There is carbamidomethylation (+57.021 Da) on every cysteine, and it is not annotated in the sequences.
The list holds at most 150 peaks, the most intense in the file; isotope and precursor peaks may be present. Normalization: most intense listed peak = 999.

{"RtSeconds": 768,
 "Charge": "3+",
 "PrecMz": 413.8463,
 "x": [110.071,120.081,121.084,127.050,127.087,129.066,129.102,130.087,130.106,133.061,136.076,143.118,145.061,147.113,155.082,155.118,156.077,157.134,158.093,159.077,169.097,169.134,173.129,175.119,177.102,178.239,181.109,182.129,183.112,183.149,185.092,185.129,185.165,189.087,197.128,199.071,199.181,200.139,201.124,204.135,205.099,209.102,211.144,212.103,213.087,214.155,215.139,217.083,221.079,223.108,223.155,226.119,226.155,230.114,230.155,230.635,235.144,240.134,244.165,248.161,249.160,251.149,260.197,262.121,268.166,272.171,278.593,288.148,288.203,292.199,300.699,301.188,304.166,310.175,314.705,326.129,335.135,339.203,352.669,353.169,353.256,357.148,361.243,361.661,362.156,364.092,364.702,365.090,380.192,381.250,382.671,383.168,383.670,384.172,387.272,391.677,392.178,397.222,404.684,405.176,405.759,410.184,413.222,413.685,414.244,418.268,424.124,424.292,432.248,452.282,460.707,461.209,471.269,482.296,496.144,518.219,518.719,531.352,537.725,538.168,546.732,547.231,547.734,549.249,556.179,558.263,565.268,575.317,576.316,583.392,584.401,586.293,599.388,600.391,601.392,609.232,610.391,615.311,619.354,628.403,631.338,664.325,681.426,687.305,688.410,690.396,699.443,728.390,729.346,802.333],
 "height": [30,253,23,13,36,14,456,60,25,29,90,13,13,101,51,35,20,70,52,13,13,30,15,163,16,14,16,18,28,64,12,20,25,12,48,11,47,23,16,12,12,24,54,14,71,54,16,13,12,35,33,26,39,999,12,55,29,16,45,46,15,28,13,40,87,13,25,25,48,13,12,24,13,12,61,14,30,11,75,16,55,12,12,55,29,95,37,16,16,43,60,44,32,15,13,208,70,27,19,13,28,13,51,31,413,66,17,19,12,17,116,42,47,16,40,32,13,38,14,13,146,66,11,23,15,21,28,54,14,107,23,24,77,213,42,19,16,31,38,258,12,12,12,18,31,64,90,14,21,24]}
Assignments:
y1	175.119
y3 2+	230.635
y4 2+	288.148
y5 2+	352.669
y6 2+	410.184
y7 2+	460.707
y8 2+	518.219
y9 2+	546.732
b2	205.099
y1-NH3	158.093
y4-NH3	558.263
y5-NH3	687.305
y6-NH3	802.333
y9-H2O 2+	537.725
a2	177.102
immonium F	120.081
immonium F isotope	121.084
y5 2+ isotope	353.169
y7 2+ isotope	461.209
y8 2+ isotope	518.719
y9 2+ isotope	547.231
y9 2+ 2nd isotope	547.734
Assignment: FGDTDEDRER (0.98)
Formula: C49H74N16O22
Theoretical neutral mass: 1238.5164 Da
Intensity explained: 16%
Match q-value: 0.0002
Precursor neutral mass: 1238.517 Da
Cleavage: one end was not made by the enzyme
Stretches of unproven order: R8-E9

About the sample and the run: The sample was taken from Moorella thermoacetica ATCC 39073. The sample: strain: ATCC 39073. The digest was prepared with trypsin. Acquired on Orbitrap Fusion Lumos with HCD.